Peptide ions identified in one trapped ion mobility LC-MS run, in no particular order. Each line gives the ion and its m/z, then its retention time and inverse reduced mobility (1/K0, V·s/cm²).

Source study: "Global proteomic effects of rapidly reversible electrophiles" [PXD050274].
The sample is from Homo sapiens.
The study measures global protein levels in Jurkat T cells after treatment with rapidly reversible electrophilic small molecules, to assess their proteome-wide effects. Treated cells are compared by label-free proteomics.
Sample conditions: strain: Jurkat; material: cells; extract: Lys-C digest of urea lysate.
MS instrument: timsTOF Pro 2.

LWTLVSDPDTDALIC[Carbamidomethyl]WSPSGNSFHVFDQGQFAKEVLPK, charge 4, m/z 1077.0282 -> 1/K0 1.193, RT 49.0 min
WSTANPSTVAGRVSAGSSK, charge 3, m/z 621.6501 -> 1/K0 0.888, RT 24.9 min
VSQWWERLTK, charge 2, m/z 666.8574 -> 1/K0 0.953, RT 33.6 min
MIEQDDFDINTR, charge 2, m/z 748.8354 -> 1/K0 1.014, RT 27.3 min
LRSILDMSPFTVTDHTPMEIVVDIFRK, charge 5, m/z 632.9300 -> 1/K0 0.888, RT 53.3 min
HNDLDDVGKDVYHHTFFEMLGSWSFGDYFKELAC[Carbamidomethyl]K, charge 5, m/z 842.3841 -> 1/K0 1.055, RT 49.9 min
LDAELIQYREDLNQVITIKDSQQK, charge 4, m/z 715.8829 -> 1/K0 0.925, RT 38.1 min
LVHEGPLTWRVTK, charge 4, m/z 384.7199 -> 1/K0 0.708, RT 27.4 min
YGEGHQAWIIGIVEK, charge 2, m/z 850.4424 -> 1/K0 1.063, RT 37.3 min
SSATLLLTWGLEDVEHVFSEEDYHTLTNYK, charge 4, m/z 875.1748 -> 1/K0 1.027, RT 56.3 min
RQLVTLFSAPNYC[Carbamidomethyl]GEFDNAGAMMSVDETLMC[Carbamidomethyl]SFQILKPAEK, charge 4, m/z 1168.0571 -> 1/K0 1.109, RT 53.2 min
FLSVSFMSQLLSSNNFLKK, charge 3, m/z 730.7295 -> 1/K0 0.969, RT 49.8 min
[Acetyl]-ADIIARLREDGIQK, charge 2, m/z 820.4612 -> 1/K0 1.078, RT 39.4 min
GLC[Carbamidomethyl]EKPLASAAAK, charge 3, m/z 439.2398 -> 1/K0 0.739, RT 20.6 min
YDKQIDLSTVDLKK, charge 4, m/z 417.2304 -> 1/K0 0.718, RT 27.0 min
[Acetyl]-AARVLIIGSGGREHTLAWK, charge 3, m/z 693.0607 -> 1/K0 0.920, RT 34.0 min
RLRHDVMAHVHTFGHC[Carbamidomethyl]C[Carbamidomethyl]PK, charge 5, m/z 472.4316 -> 1/K0 0.804, RT 18.5 min
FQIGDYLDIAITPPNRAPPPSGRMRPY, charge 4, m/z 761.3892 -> 1/K0 0.965, RT 41.6 min
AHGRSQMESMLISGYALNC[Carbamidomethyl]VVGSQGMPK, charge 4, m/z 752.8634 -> 1/K0 1.001, RT 38.1 min
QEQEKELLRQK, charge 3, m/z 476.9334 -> 1/K0 0.727, RT 16.5 min
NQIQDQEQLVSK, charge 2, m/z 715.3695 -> 1/K0 0.963, RT 23.3 min
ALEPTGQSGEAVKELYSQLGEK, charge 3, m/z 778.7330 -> 1/K0 0.945, RT 35.9 min
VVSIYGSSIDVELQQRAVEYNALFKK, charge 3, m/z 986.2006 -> 1/K0 1.159, RT 40.6 min
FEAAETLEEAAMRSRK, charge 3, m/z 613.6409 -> 1/K0 0.868, RT 30.2 min
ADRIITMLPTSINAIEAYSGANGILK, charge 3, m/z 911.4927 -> 1/K0 1.131, RT 47.2 min
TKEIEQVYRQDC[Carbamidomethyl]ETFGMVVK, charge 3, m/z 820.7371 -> 1/K0 0.959, RT 31.6 min
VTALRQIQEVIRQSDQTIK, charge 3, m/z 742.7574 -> 1/K0 0.963, RT 35.8 min
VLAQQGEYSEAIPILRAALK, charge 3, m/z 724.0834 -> 1/K0 1.002, RT 41.3 min
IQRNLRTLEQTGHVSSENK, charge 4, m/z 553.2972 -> 1/K0 0.820, RT 19.6 min
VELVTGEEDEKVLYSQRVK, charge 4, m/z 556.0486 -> 1/K0 0.851, RT 28.5 min
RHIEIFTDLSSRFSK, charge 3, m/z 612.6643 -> 1/K0 0.886, RT 31.4 min
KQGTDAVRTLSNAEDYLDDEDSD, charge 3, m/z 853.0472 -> 1/K0 0.925, RT 32.6 min
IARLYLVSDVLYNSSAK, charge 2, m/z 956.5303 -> 1/K0 1.142, RT 38.8 min
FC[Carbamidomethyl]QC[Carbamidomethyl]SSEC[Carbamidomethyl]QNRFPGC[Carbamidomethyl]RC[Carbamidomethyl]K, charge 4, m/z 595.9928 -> 1/K0 0.810, RT 19.0 min
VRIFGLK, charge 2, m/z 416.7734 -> 1/K0 0.775, RT 29.5 min
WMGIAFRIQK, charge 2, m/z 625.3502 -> 1/K0 0.946, RT 35.9 min
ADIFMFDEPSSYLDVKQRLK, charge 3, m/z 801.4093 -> 1/K0 0.967, RT 39.8 min
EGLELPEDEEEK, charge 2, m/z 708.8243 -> 1/K0 0.959, RT 28.6 min
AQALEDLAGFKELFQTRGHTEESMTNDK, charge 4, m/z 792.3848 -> 1/K0 0.950, RT 38.3 min
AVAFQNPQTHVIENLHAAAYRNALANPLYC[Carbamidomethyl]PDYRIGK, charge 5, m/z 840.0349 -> 1/K0 1.027, RT 37.2 min
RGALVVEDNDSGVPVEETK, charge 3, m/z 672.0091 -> 1/K0 0.849, RT 26.3 min